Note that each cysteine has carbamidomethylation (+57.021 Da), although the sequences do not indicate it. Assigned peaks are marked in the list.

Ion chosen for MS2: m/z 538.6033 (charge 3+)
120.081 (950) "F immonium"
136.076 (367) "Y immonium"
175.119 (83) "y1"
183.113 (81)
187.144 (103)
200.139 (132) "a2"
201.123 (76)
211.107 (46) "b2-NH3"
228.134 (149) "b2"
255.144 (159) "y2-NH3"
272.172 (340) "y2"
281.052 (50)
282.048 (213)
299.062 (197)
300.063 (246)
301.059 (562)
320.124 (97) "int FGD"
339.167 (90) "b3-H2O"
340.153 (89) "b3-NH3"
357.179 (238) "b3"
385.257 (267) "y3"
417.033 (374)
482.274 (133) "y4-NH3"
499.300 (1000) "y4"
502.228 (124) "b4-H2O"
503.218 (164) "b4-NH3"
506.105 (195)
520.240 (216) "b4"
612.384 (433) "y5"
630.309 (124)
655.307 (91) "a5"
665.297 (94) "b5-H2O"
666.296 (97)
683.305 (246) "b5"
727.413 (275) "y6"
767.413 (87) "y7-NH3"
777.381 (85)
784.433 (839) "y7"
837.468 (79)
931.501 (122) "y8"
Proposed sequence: QVEYYFGDLNLPR
Confidence: 99%
Modifications: none
Formula: C75H108N18O22
Precursor mass error: -0.3 ppm
Matched intensity: 73%
Cleavages seen: 11 of 12
Observed mass: 1612.788 Da

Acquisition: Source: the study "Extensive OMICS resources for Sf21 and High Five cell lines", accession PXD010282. The study's record names Spodoptera frugiperda and Trichoplusia ni. The sample: strain: High Five; material: cells; extract: tryptic peptides, high pH reversed-phase prefractionated; method: MaxQuant Andromeda peak list, HCD FTMS. The peptides come from proteins digested with trypsin. Processing: isotope clusters collapsed and converted to charge 1; other peaks left as measured.